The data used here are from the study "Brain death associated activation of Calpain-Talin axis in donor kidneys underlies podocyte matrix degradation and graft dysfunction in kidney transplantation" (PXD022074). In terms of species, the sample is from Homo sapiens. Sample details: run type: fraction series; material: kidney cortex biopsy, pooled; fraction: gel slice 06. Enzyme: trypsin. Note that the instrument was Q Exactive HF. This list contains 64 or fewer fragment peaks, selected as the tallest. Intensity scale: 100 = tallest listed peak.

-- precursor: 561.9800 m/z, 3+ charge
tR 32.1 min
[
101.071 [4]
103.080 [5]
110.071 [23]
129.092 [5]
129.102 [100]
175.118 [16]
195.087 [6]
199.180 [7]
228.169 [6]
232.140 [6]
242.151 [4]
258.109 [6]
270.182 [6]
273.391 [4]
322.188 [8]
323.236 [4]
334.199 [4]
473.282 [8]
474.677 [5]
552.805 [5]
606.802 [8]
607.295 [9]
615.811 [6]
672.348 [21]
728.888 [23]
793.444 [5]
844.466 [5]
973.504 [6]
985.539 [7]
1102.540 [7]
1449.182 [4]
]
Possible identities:
  VKLLQEENEKLQGR (fairly high)
Mods: none | Chemical formula: C72H126N22O24 | Precursor mass error: -7.9 ppm | Bond coverage: 9 of 13 | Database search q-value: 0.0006 | Species: Homo sapiens | Neutral mass: 1682.918 Da | Stretches of unproven order: V1-K2, N8-K10, L11-Q12
Fragment matches: 101.071 = imm Q, 175.118 = y1, 228.169 = b2, 232.140 = y2, 473.282 = y4, 606.802 = y10-H2O++, 607.295 = y10-NH3++, 615.811 = y10++, 672.348 = y11++, 728.888 = y12++, 844.466 = y7, 973.504 = y8, 1102.540 = y9